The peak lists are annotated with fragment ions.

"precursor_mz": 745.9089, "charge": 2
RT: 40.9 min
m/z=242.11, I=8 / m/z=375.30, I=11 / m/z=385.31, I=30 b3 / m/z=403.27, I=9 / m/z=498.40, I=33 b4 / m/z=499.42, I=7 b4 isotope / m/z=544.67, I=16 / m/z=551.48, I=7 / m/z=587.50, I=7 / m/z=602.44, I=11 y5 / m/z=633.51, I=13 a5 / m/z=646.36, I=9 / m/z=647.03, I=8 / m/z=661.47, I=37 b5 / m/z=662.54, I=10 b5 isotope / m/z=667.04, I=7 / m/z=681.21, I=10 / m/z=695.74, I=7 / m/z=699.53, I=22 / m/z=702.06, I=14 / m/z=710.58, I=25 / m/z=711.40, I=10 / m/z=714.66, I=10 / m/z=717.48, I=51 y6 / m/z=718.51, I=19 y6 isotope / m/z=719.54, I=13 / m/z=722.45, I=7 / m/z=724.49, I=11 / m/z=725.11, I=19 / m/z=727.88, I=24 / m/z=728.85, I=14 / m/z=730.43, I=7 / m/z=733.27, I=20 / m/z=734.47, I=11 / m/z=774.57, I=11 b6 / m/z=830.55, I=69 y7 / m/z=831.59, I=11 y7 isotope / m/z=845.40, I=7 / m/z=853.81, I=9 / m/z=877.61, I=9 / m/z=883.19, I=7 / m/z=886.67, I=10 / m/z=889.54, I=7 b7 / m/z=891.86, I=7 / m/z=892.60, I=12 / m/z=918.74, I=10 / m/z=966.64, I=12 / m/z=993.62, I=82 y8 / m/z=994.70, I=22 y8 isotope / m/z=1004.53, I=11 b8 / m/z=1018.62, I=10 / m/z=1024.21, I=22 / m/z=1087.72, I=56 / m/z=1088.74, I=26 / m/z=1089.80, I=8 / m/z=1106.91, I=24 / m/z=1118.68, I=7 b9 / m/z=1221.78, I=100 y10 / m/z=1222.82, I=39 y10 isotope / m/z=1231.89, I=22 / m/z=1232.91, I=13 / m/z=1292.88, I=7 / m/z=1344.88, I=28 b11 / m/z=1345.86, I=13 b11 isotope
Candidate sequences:
1. (+57.02)-IVDLYLDDNLIK, probability 0.75
Observed mass: 1489.803 Da

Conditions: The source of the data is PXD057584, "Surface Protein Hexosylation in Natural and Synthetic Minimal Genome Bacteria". Organisms in this study: Mycoplasmoides genitalium G37 and Mycoplasma mycoides subsp. capri str. GM12. The sample: strain: JCVI-Syn3A; material: membrane-enriched cell fraction; genotype: synthetic minimal genome; medium: SP4 medium with 3 mg/mL maltose; time: stationary phase; extract: trypsin/Lys-C digest, C18 cleanup. The protease here was trypsin. MS/MS acquired on LTQ Orbitrap Velos Pro. The fragment scans are low resolution (about ±0.5 m/z).